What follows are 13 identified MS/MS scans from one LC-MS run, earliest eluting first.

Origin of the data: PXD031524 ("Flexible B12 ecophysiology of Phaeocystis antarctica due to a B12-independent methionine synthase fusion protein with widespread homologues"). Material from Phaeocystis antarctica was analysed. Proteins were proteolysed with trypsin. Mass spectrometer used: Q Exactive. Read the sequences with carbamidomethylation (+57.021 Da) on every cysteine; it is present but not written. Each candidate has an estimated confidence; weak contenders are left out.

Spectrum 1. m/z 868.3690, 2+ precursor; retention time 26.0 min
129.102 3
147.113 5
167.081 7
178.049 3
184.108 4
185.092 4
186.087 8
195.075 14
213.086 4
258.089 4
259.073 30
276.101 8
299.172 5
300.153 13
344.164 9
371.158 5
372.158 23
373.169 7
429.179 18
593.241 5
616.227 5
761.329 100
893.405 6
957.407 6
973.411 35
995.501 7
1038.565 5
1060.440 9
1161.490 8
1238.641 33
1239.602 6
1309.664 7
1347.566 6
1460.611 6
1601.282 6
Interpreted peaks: [(147.113, "y1"), (593.241, "y5"), (761.329, "y7"), (973.411, "y9"), (1060.440, "y10"), (1161.490, "y11"), (1347.566, "y13"), (276.101, "b2"), (129.102, "y1-H2O"), (373.169, "y3-H2O"), (258.089, "b2-H2O"), (259.073, "b2-NH3"), (372.158, "b3-NH3"), (429.179, "b4-NH3"), (957.407, "b9-H2O"), (167.081, "internal SP-H2O"), (185.092, "internal SP"), (213.086, "internal PD"), (300.153, "internal LGE"), (371.158, "internal DPAS")]
Best hit: QM[Oxidation]LGETSPDPASDEDK (confidence 0.99)
PTMs: oxidation on M2; Chemical formula: C69H110N18O32S; Monoisotopic mass: 1734.7254 Da; Neutral mass: 1734.723 Da; Order not shown by the fragments: Q1-M2, G4-E5, P8-D9, P10-A11, S12-D15

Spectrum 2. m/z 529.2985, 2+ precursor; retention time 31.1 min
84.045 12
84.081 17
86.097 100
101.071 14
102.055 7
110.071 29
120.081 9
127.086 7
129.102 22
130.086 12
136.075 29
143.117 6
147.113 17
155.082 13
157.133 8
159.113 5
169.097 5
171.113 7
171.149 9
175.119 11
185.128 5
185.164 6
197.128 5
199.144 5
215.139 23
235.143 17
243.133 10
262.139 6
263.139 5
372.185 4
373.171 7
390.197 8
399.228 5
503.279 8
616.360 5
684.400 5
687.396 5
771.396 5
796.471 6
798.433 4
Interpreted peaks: [(147.113, "y1"), (262.139, "y2"), (390.197, "y3"), (503.279, "y4"), (616.360, "y5"), (687.396, "y6"), (243.133, "b2"), (129.102, "y1-H2O"), (130.086, "y1-NH3"), (372.185, "y3-H2O"), (373.171, "y3-NH3"), (798.433, "y7-NH3"), (399.228, "y7-H2O²⁺"), (215.139, "a2"), (157.133, "internal AL-CO"), (185.128, "internal AL"), (84.045, "E-H2O immonium"), (84.081, "K-NH3 immonium"), (86.097, "L/I immonium"), (101.071, "Q immonium"), (102.055, "E immonium")]
Best hit: LEQALIQDK (confidence 0.99)
PTMs: none; Chemical formula: C46H80N12O16; Monoisotopic mass: 1056.5815 Da; Neutral mass: 1056.582 Da; Order not shown by the fragments: L1-E2

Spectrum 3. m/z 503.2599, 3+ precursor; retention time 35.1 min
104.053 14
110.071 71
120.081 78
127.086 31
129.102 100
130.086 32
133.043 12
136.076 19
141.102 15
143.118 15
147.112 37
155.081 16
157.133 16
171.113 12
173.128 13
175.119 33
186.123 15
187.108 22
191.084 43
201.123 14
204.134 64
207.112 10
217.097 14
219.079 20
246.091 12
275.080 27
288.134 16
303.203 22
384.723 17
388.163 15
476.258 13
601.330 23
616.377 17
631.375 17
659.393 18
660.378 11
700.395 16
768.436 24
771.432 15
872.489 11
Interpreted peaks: [(147.112, "y1"), (204.134, "y2"), (303.203, "y3"), (631.375, "y7"), (768.436, "y8"), (384.723, "y8²⁺"), (219.079, "b2"), (129.102, "y1-H2O"), (130.086, "y1-NH3"), (186.123, "y2-H2O"), (187.108, "y2-NH3"), (155.081, "b2-CH4SO"), (191.084, "a2"), (104.053, "M immonium"), (110.071, "H immonium")]
Best hit: M[Oxidation]AGVDHIHAGTVVGK (confidence 0.90)
PTMs: oxidation on M1; Chemical formula: C64H106N20O20S; Monoisotopic mass: 1506.7613 Da; Neutral mass: 1506.758 Da; Order not shown by the fragments: M1-A2, G3-I7, A9-V12

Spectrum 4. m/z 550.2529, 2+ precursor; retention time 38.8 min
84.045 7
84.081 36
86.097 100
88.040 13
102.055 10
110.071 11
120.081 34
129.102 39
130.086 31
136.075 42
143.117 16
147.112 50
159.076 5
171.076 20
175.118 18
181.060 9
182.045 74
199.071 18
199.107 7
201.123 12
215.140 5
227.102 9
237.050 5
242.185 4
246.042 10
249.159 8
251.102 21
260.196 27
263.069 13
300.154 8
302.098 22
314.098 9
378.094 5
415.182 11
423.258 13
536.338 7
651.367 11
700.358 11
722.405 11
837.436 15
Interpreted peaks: [(147.112, "y1"), (260.196, "y2"), (423.258, "y3"), (536.338, "y4"), (651.367, "y5"), (722.405, "y6"), (837.436, "y7"), (263.069, "b2"), (378.094, "b3"), (129.102, "y1-H2O"), (130.086, "y1-NH3"), (242.185, "y2-H2O"), (199.071, "b2-CH4SO"), (314.098, "b3-CH4SO"), (88.040, "a1"), (300.154, "internal ADL"), (302.098, "internal DAD"), (415.182, "internal DADL"), (84.081, "K-NH3 immonium"), (86.097, "L/I immonium"), (136.075, "Y immonium")]
Best hit: DM[Oxidation]DADLYLK (confidence 0.99)
PTMs: oxidation on M2; Chemical formula: C47H74N10O18S; Monoisotopic mass: 1098.4903 Da; Neutral mass: 1098.491 Da; Order not shown by the fragments: D1-M2

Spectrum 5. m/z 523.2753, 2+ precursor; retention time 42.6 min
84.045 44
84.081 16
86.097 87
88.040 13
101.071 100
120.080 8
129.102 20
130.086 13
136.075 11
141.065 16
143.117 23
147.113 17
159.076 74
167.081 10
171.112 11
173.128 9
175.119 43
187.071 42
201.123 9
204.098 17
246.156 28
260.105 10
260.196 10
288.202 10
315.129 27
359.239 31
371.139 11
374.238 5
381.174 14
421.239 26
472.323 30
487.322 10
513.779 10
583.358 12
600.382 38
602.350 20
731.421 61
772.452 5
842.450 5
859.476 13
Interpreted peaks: [(175.119, "y1"), (246.156, "y2"), (359.239, "y3"), (472.323, "y4"), (600.382, "y5"), (731.421, "y6"), (859.476, "y7"), (187.071, "b2"), (315.129, "b3"), (583.358, "y5-NH3"), (842.450, "y7-NH3"), (88.040, "a1"), (159.076, "a2"), (260.105, "internal QM"), (84.045, "Q-NH3 immonium"), (86.097, "L/I immonium"), (101.071, "Q immonium")]
Best hit: DAQMQLLAR (confidence 0.99)
PTMs: none; Chemical formula: C43H76N14O14S; Monoisotopic mass: 1044.5386 Da; Neutral mass: 1044.536 Da; Order not shown by the fragments: D1-A2

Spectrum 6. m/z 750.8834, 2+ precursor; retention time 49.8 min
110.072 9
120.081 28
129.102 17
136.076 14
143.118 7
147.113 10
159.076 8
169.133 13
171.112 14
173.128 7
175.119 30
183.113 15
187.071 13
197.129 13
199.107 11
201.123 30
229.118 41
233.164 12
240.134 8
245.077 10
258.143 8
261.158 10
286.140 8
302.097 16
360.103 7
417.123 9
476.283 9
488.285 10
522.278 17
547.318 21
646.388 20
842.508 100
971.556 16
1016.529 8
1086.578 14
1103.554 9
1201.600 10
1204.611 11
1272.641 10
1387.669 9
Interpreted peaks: [(175.119, "y1"), (476.283, "y4"), (547.318, "y5"), (646.388, "y6"), (842.508, "y8"), (971.556, "y9"), (1086.578, "y10"), (1201.600, "y11"), (1272.641, "y12"), (1387.669, "y13"), (229.118, "b2"), (201.123, "a2"), (143.118, "internal VA-CO"), (159.076, "internal AS"), (169.133, "internal PV-CO"), (171.112, "internal VA"), (187.071, "internal DA"), (197.129, "internal PV"), (240.134, "internal VAS-H2O"), (245.077, "internal DE"), (258.143, "internal VAS"), (302.097, "internal DAD"), (360.103, "internal DDE"), (417.123, "internal DADD")]
Best hit: IDADDEPVVASTLR (confidence 0.99)
PTMs: none; Chemical formula: C63H105N17O25; Monoisotopic mass: 1499.7468 Da; Neutral mass: 1499.752 Da; Order not shown by the fragments: P7-V8, S11-L13

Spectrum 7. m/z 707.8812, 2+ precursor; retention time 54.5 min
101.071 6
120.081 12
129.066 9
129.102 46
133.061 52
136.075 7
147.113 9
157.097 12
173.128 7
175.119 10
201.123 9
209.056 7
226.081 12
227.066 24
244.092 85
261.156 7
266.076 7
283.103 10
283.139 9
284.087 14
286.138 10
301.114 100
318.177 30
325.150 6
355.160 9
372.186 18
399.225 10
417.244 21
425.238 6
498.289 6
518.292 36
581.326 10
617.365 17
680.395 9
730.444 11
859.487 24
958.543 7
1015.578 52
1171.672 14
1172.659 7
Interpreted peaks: [(175.119, "y1"), (417.244, "y3"), (1015.578, "y8"), (1171.672, "y10"), (244.092, "b2"), (301.114, "b3"), (226.081, "b2-H2O"), (227.066, "b2-NH3"), (283.103, "b3-H2O"), (284.087, "b3-NH3"), (129.102, "internal GV-CO"), (157.097, "internal GV")]
Best hit: ENGVLKELDLER (confidence 0.90)
PTMs: none; Chemical formula: C60H103N17O22; Monoisotopic mass: 1413.7464 Da; Neutral mass: 1413.748 Da; Order not shown by the fragments: E1-N2, L5-D9, L10-E11

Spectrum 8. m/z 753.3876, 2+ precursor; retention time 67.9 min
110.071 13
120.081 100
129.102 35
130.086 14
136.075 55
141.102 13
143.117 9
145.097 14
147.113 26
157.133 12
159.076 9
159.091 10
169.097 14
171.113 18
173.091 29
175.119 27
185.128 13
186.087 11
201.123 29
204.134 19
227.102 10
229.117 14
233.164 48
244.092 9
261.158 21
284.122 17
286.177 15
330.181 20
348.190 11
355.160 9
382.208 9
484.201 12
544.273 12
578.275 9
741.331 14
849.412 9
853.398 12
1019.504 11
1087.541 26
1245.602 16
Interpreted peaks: [(147.113, "y1"), (1087.541, "y10"), (544.273, "y10²⁺"), (1245.602, "y12"), (261.158, "b2"), (348.190, "b3"), (129.102, "y1-H2O"), (130.086, "y1-NH3"), (330.181, "b3-H2O"), (233.164, "a2"), (284.122, "internal PAD"), (355.160, "internal APAD"), (484.201, "internal PADAE"), (120.081, "F immonium"), (159.091, "W immonium")]
Best hit: FLSAPADAEWATVK (confidence 0.90)
PTMs: none; Chemical formula: C70H104N16O21; Monoisotopic mass: 1504.7562 Da; Neutral mass: 1504.761 Da; Order not shown by the fragments: F1-L2, P5-V13

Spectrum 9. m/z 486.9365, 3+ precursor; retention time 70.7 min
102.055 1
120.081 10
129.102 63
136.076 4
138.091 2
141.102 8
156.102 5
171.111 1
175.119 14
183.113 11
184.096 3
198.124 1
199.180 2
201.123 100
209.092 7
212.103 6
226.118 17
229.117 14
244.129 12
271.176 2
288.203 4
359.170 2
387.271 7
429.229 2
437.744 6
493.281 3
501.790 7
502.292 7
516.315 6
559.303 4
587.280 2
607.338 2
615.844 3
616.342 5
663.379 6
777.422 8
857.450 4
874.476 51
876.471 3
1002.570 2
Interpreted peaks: [(175.119, "y1"), (288.203, "y2"), (387.271, "y3"), (516.315, "y4"), (663.379, "y5"), (777.422, "y6"), (874.476, "y7"), (437.744, "y7²⁺"), (1002.570, "y8"), (501.790, "y8²⁺"), (559.303, "y9²⁺"), (615.844, "y10²⁺"), (229.117, "b2"), (271.176, "y2-NH3"), (857.450, "y7-NH3"), (429.229, "y7-NH3²⁺"), (493.281, "y8-NH3²⁺"), (201.123, "a2"), (212.103, "internal PN"), (244.129, "internal DK"), (359.170, "internal PNF"), (587.280, "internal PNFEV"), (102.055, "E immonium"), (120.081, "F immonium"), (502.292, "y8²⁺+i")]
Best hit: DLLDKPNFEVIR (confidence 0.99)
PTMs: none; Chemical formula: C66H107N17O20; Monoisotopic mass: 1457.7878 Da; Neutral mass: 1457.788 Da; Order not shown by the fragments: D1-L2

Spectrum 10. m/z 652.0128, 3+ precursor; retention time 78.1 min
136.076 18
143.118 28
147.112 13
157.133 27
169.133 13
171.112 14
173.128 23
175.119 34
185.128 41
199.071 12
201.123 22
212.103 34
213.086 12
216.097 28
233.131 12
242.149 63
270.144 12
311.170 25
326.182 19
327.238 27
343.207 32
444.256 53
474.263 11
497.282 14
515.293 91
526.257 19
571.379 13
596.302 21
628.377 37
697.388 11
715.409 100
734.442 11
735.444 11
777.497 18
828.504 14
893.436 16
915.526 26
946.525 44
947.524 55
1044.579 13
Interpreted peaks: [(175.119, "y1"), (343.207, "y3"), (444.256, "y4"), (515.293, "y5"), (628.377, "y6"), (715.409, "y7"), (915.526, "y9"), (1044.579, "y10"), (216.097, "b2"), (526.257, "b5"), (326.182, "y3-NH3"), (497.282, "y5-H2O"), (199.071, "b2-NH3"), (893.436, "b9-NH3"), (143.118, "internal GL-CO"), (157.133, "internal LA-CO"), (171.112, "internal GL"), (173.128, "internal SL-CO"), (185.128, "internal LA"), (201.123, "internal SL"), (212.103, "internal NP"), (270.144, "internal ATP"), (311.170, "internal PNV"), (596.302, "internal PNVGLD")]
Best hit: TNPNVGLDVESLSLATPAR (confidence 0.99)
PTMs: none; Chemical formula: C83H140N24O30; Monoisotopic mass: 1953.0167 Da; Neutral mass: 1953.017 Da; Order not shown by the fragments: T1-N2, P3-V5, G6-V9, S11-L12, P17-A18

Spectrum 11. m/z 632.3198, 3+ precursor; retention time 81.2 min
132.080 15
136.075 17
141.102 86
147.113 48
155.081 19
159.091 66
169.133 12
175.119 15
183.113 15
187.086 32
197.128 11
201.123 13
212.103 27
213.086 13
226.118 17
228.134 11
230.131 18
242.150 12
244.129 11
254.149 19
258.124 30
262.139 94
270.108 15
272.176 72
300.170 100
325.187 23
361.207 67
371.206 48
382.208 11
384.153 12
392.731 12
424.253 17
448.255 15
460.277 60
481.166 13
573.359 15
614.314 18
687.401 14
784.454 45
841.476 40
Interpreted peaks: [(147.113, "y1"), (262.139, "y2"), (361.207, "y3"), (460.277, "y4"), (573.359, "y5"), (687.401, "y6"), (784.454, "y7"), (392.731, "y7²⁺"), (841.476, "y8"), (300.170, "b2"), (371.206, "b3"), (614.314, "b5"), (244.129, "y2-H2O"), (272.176, "a2"), (155.081, "internal GP"), (212.103, "internal PN"), (213.086, "internal PD"), (228.134, "internal NI"), (258.124, "internal WA"), (270.108, "internal GPD"), (325.187, "internal PNI"), (382.208, "internal GPNI"), (384.153, "internal GPDN"), (424.253, "internal PNIV"), (159.091, "W immonium")]
Best hit: IWAWGPDNNGPNIVVDK (confidence 0.99)
PTMs: none; Chemical formula: C87H127N23O25; Monoisotopic mass: 1893.9373 Da; Neutral mass: 1893.938 Da; Order not shown by the fragments: I1-W2, W4-G5, P6-N9

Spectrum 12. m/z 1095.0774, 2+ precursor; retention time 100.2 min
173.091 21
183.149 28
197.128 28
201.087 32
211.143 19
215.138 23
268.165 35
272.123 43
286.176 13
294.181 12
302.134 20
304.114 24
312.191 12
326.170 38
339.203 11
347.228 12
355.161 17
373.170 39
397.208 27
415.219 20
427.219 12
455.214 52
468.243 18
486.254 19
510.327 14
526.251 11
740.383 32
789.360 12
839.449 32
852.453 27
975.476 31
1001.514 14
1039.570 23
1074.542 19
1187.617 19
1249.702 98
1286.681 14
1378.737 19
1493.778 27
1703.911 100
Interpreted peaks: [(347.228, "y3"), (740.383, "y6"), (839.449, "y7"), (1039.570, "y9"), (1249.702, "y11"), (1378.737, "y12"), (1493.778, "y13"), (1703.911, "y15"), (852.453, "y15²⁺"), (215.138, "b2"), (286.176, "b3"), (415.219, "b4"), (486.254, "b5"), (197.128, "b2-H2O"), (268.165, "b3-H2O"), (397.208, "b4-H2O"), (468.243, "b5-H2O"), (173.091, "internal TA"), (183.149, "internal PL-CO"), (201.087, "internal AE"), (211.143, "internal PL"), (272.123, "internal AEA"), (294.181, "internal PIT-H2O"), (302.134, "internal TAE"), (312.191, "internal PIT"), (326.170, "internal PLD"), (373.170, "internal TAEA"), (455.214, "internal PLDE"), (510.327, "internal PITVV")]
Best hit: LTAEAPLDEPITVVTYEVTK (confidence 0.90)
PTMs: none; Chemical formula: C99H161N21O34; Monoisotopic mass: 2188.1515 Da; Neutral mass: 2188.140 Da; Order not shown by the fragments: L1-T2, P6-L7, P10-I11, T12-V13, T15-E17, V18-K20

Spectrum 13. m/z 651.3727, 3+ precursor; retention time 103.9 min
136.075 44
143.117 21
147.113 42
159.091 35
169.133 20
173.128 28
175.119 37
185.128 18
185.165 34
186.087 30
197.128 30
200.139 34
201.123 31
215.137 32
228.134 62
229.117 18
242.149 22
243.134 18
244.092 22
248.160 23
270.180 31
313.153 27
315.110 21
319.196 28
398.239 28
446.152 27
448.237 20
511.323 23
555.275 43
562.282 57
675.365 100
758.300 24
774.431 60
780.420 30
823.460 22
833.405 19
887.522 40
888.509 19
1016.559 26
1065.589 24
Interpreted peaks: [(147.113, "y1"), (248.160, "y2"), (319.196, "y3"), (448.237, "y4"), (562.282, "y5"), (675.365, "y6"), (774.431, "y7"), (887.522, "y8"), (1016.559, "y9"), (270.180, "b3"), (511.323, "b5"), (823.460, "b9"), (1065.589, "b11"), (555.275, "internal PGTGIE")]
Best hit: VGIIQPGTGIELVLNEATK (confidence 0.99)
PTMs: none; Chemical formula: C87H150N22O28; Monoisotopic mass: 1951.0990 Da; Neutral mass: 1951.096 Da; Order not shown by the fragments: V1-I3, I4-Q5, P6-G9